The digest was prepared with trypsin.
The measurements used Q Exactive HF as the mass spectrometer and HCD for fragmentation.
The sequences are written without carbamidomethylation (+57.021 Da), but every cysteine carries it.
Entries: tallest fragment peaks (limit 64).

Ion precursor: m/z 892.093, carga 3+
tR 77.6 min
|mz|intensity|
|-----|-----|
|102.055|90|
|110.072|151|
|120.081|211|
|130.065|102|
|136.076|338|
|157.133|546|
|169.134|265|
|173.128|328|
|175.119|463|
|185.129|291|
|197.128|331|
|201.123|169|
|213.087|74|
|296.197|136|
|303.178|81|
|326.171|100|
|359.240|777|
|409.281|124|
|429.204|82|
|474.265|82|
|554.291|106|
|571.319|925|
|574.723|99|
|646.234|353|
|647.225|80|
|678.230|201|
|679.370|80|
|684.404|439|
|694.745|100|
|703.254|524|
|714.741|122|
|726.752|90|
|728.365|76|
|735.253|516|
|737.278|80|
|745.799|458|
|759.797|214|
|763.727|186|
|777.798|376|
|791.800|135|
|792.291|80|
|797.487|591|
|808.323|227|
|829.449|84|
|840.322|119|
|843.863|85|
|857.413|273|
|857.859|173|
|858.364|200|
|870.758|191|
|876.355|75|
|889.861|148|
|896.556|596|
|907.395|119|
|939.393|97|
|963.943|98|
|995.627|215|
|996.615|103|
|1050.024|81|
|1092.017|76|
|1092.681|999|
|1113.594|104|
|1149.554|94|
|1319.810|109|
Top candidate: ALEDM(ox)GFYCVDNLPVVLLPDLAR + a potassium ion in place of a proton (+37.956 Da) (site open) 0.90
Neutral mass: 2673.257 Da
Peaks accounted for:
175.119: y_1
359.240: y_3
474.265: y_4
571.319: y_5
684.404: y_6
797.487: y_7
896.556: y_8
995.627: y_9
1092.681: y_10
1319.810: y_12
1050.024: y_18²⁺
185.129: b_2
554.291: y_5-NH3
157.133: a_2
870.758: p-CH4SO³⁺
169.134: internal PV-CO
197.128: internal PV
213.087: internal PD
296.197: internal PVV
326.171: internal LPD
409.281: internal LPVV
102.055: immonium E
120.081: immonium F
136.076: immonium Y